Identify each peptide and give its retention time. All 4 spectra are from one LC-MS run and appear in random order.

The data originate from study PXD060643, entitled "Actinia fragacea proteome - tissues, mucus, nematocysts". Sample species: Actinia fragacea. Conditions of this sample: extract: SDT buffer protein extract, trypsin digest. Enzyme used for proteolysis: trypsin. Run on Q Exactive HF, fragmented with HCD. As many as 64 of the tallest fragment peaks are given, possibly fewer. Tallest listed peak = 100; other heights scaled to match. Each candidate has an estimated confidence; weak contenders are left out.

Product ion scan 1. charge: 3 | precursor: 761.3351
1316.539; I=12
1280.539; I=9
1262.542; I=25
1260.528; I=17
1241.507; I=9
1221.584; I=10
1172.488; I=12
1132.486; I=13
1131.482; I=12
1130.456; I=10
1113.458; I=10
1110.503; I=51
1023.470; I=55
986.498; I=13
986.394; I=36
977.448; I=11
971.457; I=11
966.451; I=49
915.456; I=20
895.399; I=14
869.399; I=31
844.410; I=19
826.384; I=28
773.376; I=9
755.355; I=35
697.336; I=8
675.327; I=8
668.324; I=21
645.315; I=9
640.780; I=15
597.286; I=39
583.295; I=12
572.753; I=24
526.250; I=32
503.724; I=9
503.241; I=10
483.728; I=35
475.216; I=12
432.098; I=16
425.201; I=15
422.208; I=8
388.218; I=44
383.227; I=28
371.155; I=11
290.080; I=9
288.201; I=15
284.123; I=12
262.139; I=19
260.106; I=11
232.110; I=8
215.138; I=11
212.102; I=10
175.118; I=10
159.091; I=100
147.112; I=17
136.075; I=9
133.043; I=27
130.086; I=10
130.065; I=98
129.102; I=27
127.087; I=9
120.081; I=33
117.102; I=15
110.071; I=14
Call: FGIQHGGEC(cam)WSGPNSAATYDK (confidence 0.99)
Fragment ions: imm. H = 110.07 | imm. F = 120.08 | y1-H2O = 129.10 | y1-NH3 = 130.09 | imm. C(cam) = 133.04 | imm. Y = 136.08 | y1 = 147.11 | imm. W = 159.09 | internal PN = 212.10 | y2 = 262.14 | internal EC(cam) = 290.08 | y3 = 425.20 | y9-NH3 2+ = 475.22 | y9 2+ = 483.73 | y10-NH3 2+ = 503.72 | y4 = 526.25 | b5 = 583.30 | y5 = 597.29 | y6 = 668.32 | b7 = 697.34 | y7 = 755.36 | b8 = 826.38 | y8 = 869.40 | y9 = 966.45 | y10 = 1023.47 | y11 = 1110.50 | b10 = 1172.49 | b11-H2O = 1241.51 | b12 = 1316.54
Retention time: 38.6 min

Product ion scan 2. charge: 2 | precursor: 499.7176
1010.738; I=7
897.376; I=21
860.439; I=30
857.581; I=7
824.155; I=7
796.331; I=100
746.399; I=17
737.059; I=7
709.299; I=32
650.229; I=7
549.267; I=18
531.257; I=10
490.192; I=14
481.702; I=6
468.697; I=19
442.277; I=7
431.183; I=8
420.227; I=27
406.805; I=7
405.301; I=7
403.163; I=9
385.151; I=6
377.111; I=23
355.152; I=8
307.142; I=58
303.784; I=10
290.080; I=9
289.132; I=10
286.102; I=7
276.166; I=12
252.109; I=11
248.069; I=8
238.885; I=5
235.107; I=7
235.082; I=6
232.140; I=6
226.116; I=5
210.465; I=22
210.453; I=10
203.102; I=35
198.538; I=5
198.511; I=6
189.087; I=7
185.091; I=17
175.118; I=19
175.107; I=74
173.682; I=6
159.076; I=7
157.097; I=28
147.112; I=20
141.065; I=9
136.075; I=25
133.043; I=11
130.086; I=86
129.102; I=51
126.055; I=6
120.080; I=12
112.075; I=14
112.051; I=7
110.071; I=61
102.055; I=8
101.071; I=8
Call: TTSC(cam)ELC(cam)K (confidence 0.99)
Fragment ions: imm. E = 102.06 | y1-H2O = 129.10 | y1-NH3 = 130.09 | imm. C(cam) = 133.04 | y1 = 147.11 | a2 = 175.11 | b2-H2O = 185.09 | internal TS = 189.09 | b2 = 203.10 | internal SC(cam) = 248.07 | y2-H2O = 289.13 | internal C(cam)E = 290.08 | y2 = 307.14 | y5 2+ = 355.15 | internal SC(cam)E = 377.11 | internal C(cam)EL-H2O = 385.15 | internal C(cam)EL = 403.16 | y3 = 420.23 | internal SC(cam)EL = 490.19 | y4-H2O = 531.26 | y4 = 549.27 | y5 = 709.30 | y6 = 796.33 | y7 = 897.38
Retention time: 10.0 min

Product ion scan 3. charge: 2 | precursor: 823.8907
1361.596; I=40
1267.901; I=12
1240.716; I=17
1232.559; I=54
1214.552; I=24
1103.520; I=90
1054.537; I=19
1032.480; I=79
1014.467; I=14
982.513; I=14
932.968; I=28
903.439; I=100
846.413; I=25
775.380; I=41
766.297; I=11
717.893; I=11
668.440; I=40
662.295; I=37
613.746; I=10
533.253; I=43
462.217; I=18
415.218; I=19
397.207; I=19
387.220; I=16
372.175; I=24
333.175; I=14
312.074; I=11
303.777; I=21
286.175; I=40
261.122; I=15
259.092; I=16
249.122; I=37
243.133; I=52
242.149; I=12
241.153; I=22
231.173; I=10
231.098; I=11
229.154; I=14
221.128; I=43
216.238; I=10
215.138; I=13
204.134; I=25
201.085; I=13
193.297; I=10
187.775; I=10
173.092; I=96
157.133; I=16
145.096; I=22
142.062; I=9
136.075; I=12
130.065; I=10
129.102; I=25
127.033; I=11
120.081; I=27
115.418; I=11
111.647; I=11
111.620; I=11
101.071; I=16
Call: TALEEAEGALEAEEGK (confidence 0.99)
Fragment ions: y1-H2O = 129.10 | a2 = 145.10 | b2 = 173.09 | internal EA = 201.09 | y2 = 204.13 | internal LE-CO = 215.14 | internal EE-CO = 231.10 | internal GAL = 242.15 | internal LE = 243.13 | internal EE = 259.09 | b3 = 286.18 | y3 = 333.18 | internal LEE = 372.18 | a4 = 387.22 | b4-H2O = 397.21 | b4 = 415.22 | y4 = 462.22 | y5 = 533.25 | y6 = 662.30 | y7 = 775.38 | y8 = 846.41 | y9 = 903.44 | y10-H2O = 1014.47 | y10 = 1032.48 | y11 = 1103.52 | y12-H2O = 1214.55 | y12 = 1232.56 | y13 = 1361.60
Retention time: 56.9 min

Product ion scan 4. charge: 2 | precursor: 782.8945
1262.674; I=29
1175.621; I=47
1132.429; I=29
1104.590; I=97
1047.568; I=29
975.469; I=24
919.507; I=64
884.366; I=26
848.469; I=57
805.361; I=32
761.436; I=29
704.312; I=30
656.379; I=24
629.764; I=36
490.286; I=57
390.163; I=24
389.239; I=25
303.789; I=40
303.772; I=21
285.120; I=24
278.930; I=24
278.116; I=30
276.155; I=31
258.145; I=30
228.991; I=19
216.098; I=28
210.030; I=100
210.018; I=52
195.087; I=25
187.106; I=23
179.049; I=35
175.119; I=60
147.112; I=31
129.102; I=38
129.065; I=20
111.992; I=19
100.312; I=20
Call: STNSAGQASATVTIEK (confidence 0.99)
Fragment ions: internal AG = 129.07 | y1-H2O = 129.10 | y1 = 147.11 | internal TN = 216.10 | y2-H2O = 258.15 | y2 = 276.16 | b3-H2O = 285.12 | y3 = 389.24 | b4 = 390.16 | y4 = 490.29 | y7 = 761.44 | y8 = 848.47 | y9 = 919.51 | y10 = 1047.57 | y11 = 1104.59 | y12 = 1175.62
Retention time: 22.0 min